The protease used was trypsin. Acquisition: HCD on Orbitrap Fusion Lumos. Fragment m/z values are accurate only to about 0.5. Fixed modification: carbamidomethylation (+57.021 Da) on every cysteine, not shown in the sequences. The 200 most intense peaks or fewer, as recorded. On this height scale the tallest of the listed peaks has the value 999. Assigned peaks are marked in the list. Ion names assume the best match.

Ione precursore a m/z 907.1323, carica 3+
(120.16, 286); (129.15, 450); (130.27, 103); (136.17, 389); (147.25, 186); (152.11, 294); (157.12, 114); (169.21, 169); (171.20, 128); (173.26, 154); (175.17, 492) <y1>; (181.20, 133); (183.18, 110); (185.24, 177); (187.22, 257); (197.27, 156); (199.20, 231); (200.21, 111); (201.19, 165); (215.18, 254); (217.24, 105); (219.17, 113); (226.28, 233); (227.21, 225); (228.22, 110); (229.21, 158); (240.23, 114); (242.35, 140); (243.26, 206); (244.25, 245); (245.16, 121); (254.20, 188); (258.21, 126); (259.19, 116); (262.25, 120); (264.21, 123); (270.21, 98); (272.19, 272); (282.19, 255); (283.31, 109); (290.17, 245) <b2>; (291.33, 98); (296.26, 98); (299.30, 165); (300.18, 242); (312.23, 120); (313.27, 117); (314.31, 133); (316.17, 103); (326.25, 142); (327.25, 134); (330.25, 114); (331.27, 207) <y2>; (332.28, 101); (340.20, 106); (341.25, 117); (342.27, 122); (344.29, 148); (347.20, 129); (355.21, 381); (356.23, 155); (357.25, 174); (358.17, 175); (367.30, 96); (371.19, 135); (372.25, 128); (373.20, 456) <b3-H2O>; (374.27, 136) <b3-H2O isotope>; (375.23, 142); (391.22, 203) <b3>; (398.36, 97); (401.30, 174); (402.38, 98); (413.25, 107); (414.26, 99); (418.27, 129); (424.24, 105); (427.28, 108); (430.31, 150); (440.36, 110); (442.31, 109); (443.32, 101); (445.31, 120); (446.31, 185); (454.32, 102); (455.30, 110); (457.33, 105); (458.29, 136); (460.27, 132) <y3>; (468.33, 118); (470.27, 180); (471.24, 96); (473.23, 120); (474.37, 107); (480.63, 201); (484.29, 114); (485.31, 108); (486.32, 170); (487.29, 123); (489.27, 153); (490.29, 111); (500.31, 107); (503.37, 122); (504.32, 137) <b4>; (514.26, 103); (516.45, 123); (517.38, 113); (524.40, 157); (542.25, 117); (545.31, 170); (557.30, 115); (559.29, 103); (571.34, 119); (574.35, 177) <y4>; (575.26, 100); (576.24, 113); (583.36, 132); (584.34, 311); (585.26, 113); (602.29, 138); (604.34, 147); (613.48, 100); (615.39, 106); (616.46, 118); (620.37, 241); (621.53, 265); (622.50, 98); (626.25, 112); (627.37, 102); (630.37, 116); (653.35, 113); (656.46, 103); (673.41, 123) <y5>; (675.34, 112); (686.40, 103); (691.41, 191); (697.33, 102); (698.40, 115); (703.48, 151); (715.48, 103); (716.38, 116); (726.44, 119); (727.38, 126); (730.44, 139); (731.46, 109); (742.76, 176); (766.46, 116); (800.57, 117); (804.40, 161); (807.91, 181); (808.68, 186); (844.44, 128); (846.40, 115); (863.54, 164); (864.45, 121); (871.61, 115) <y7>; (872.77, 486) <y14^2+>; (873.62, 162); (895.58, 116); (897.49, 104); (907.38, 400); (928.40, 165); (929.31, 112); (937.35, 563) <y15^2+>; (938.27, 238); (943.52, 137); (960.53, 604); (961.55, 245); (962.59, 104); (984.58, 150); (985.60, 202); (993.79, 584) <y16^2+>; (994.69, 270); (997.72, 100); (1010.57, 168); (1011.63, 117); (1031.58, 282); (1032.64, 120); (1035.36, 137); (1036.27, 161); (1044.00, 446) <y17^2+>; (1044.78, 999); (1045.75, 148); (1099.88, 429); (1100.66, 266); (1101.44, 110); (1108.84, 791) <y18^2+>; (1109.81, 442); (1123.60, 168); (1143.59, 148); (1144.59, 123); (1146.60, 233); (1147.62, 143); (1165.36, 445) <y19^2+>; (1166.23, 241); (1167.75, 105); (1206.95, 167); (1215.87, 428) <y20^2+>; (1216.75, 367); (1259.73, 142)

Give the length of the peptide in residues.
Peptide length = 22 residues.

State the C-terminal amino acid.
Arginine, written R.

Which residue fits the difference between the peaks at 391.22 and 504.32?
It works out to 113.10, which fits leucine or isoleucine (L/I) (residue mass 113.08).

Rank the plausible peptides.
ECTLETLEEMLEKLEVVVNERR
ID confidence: fairly high

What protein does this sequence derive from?
DNA-binding protein H-NS (hns, P0ACG0), residues 20 to 41.

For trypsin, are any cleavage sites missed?
The enzyme failed to cut after K13 and R21, giving a count of 2.

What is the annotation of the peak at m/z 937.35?
mz=937.35; ion=y15^2+; description=the last 15 residues (EEMLEKLEVVVNERR), charge 2+

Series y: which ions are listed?
y1, y2, y3, y4, y5, y7, y14, y15, y16, y17, y18, y19 and y20.